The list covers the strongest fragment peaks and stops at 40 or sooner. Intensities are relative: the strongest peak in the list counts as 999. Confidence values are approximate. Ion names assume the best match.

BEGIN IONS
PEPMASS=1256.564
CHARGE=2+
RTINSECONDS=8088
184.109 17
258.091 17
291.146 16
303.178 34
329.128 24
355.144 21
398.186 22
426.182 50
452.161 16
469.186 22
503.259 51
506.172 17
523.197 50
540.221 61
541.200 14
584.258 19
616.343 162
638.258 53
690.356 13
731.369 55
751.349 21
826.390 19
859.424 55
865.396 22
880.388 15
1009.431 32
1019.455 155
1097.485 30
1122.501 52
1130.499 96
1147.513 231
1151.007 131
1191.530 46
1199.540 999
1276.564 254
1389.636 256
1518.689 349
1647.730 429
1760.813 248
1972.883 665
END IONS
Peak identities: {"303.18": "y2 +QR", "503.26": "y4 +AE", "616.34": "y5 +L", "731.37": "y6 +D", "859.42": "y7 +Q", "1019.46": "y8 +C[Carbamidomethyl]", "1147.51": "y9 +Q", "1276.56": "y10 +E", "1389.64": "y11 +L", "1518.69": "y12 +E", "1647.73": "y13 +E", "1760.81": "y14 +I", "1972.88": "y16 +PD", "1151.01": "y19++ +PC[Carbamidomethyl]A", "1199.54": "y20++ +P", "469.19": "b4", "540.22": "b5 +A", "865.40": "b8 +PDI", "1130.50": "y9-NH3", "291.15": "b3-H2O", "452.16": "b4-NH3", "523.20": "b5-NH3", "184.11": "a2", "258.09": "int. PC[Carbamidomethyl]", "329.13": "int. PC[Carbamidomethyl]A", "355.14": "int. PPC[Carbamidomethyl]", "426.18": "int. PPC[Carbamidomethyl]A", "584.26": "int. PDIEE", "638.26": "int. PPC[Carbamidomethyl]APD"}
Best candidate: NPPC[Carbamidomethyl]APDIEELEQC[Carbamidomethyl]QDLAEQR, 0.99
Modifications: carbamidomethylation on C4 and carbamidomethylation on C14
Molecular formula: C102H162N30O40S2
Calculated mass: 2511.1006 Da
Bond coverage: 16 of 20
Neutral mass: 2511.113 Da
Order taken from the database: P3-C4, P6-D7, A18-E19, Q20-R21

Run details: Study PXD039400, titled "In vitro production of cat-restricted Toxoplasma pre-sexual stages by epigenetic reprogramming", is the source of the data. Organisms in this study: Homo sapiens and Toxoplasma gondii RH. Experimental condition: strain: RH AP2XII-1 mAID / AP2XI-2 mAID; material: infected human foreskin fibroblast cells; genotype: AP2XII-1 and AP2XI-2 conditional double knockdown (auxin-inducible degron); treatment: indole-3-acetic acid (AP2 depletion); time: 48 h; medium: DMEM with 10% fetal bovine serum. The protease used was trypsin. The instrument was Q Exactive HF.